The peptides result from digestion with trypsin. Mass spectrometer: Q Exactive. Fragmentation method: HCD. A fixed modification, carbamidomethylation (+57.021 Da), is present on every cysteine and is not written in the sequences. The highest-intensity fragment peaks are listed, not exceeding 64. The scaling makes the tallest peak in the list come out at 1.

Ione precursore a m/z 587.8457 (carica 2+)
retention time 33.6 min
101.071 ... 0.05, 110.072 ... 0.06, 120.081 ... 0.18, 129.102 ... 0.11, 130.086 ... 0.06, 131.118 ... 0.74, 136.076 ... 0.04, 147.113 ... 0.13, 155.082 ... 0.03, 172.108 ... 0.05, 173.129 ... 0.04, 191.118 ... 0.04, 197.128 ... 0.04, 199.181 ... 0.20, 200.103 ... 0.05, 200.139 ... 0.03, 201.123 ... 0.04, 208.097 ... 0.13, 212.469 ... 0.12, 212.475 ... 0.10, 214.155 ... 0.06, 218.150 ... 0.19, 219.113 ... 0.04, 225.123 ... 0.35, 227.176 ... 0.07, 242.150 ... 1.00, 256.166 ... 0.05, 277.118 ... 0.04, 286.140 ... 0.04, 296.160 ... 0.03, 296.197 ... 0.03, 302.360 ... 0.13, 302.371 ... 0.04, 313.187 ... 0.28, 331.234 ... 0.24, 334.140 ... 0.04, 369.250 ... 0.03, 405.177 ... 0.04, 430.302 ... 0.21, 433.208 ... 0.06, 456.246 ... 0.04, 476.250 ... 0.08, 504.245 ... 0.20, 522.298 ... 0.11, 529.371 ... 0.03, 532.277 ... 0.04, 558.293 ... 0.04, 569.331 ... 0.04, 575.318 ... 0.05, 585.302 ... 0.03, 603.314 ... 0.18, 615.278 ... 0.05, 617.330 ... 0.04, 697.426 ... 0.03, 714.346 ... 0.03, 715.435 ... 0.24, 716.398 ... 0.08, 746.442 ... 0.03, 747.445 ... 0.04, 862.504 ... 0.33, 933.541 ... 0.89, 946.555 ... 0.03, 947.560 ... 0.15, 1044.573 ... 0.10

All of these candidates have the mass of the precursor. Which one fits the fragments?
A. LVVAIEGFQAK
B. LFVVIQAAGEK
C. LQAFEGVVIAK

Candidate C. Matches (b and y ions) = 2 for A, 3 for B and 10 for C.

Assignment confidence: high, 99%
Peak assignments: 242.150 b_2 | 933.541 y_9 | 225.123 b_2-17 | 862.504 y_8 | 313.187 b_3 | 715.435 y_7 | 331.234 y_3 | 430.302 y_4 | 218.150 y_2 | 120.081 imm F | 147.113 y_1 | 129.102 y_1-18 | 522.298 y_10-18^2 | 1044.573 y_10-17 | 433.208 internal FEGV | 214.155 a_2 | 130.086 y_1-17 | 200.103 internal QA | 172.108 internal QA-28 | 256.166 internal GVV | 101.071 imm Q | 219.113 internal AF | 277.118 internal FE | 286.140 internal EGV | 191.118 internal AF-28 | 201.123 y_2-17 | 405.177 internal AFEG | 334.140 internal FEG | 200.139 y_2-18 | 296.160 b_3-17 | 369.250 internal GVVI | 697.426 y_7-18 | 529.371 y_5